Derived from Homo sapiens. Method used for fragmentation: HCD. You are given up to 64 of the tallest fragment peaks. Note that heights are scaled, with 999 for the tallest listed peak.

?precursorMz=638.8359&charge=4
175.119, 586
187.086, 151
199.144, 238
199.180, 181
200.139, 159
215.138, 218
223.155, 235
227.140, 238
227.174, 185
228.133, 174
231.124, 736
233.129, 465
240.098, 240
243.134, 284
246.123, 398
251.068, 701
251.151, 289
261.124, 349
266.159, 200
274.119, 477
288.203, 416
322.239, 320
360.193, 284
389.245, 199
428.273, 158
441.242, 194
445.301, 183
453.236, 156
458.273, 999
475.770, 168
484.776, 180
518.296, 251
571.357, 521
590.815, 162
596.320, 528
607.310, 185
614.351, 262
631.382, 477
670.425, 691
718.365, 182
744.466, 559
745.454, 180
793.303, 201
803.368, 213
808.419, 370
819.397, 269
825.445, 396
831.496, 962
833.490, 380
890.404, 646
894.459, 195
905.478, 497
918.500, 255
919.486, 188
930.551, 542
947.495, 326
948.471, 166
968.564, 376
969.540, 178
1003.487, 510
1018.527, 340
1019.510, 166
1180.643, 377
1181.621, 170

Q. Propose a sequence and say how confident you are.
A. GYM[+15.9949]AAKKHLEINPDHSIIETLR (90%)

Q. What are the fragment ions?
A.
y_1	175.119
y_2	288.203
y_3	389.245
y_4	518.296
y_5	631.382
y_6	744.466
y_7	831.496
y_8	968.564
y_8^2+	484.776
y_10	1180.643
y_10^2+	590.815
y_14^2+	825.445
y_15^3+	596.320
y_5-NH3	614.351
y_8-H2O^2+	475.770

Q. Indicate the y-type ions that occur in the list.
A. y1, y2, y3, y4, y5, y6, y7, y8, y10, y14 and y15.

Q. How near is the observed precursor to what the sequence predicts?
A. m/z calculated: 638.8377. Resulting error: -2.8 ppm.

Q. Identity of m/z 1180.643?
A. The ion y_10 accounts for m/z 1180.643: the last 10 residues (PDHSIIETLR), charge 1+.

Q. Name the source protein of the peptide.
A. Heat shock protein HSP 90-alpha (HSP90AA1, P07900), residues 626 to 647.